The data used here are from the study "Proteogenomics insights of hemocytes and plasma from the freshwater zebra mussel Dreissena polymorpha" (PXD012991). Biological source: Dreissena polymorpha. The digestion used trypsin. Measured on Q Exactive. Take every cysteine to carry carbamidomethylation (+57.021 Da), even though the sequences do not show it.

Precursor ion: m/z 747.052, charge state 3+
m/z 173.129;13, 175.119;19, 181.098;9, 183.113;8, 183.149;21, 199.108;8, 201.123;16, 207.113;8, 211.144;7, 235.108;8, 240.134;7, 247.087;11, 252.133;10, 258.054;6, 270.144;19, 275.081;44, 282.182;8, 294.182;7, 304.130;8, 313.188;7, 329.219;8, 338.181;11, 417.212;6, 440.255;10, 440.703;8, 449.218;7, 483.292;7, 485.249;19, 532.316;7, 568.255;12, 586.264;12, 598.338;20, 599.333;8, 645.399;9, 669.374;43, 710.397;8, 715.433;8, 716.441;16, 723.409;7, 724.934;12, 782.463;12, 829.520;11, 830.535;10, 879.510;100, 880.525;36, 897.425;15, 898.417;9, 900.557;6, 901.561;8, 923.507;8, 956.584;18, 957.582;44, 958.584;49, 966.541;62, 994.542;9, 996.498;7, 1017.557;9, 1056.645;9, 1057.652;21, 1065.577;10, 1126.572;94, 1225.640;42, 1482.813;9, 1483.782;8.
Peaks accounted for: y1 (175.119), y2 (338.181), y3 (485.249), y4 (598.338), y5 (669.374), y6 (782.463), y7 (879.510), y7++ (440.255), y8 (966.541), y9 (1126.572), y10 (1225.640), b2 (275.081), b5 (586.264), b2-NH3 (258.054), b5-H2O (568.255), b8-H2O (897.425), b8-NH3 (898.417), b8-H2O++ (449.218), b9-H2O (996.498), a2 (247.087), internal TV-CO (173.129), internal PT-H2O (181.098), internal TV-H2O (183.113), internal PI-CO (183.149), internal PT (199.108), internal TV (201.123), internal PI (211.144), internal PIA (282.182), internal PTIK(carb) (483.292)
Call: NCPTIK(carb)GTVVCSPIALFYR [90%]
Explained intensity: 60%; Bond coverage: 12 of 18; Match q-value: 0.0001; From protein: Lipoxygenase domain-containing protein (DPMN_013206, A0A9D4S276); Location: 226-244; Taxon: Dreissena polymorpha; Order not shown by the fragments: N1-C2, P3-I5, K6-V9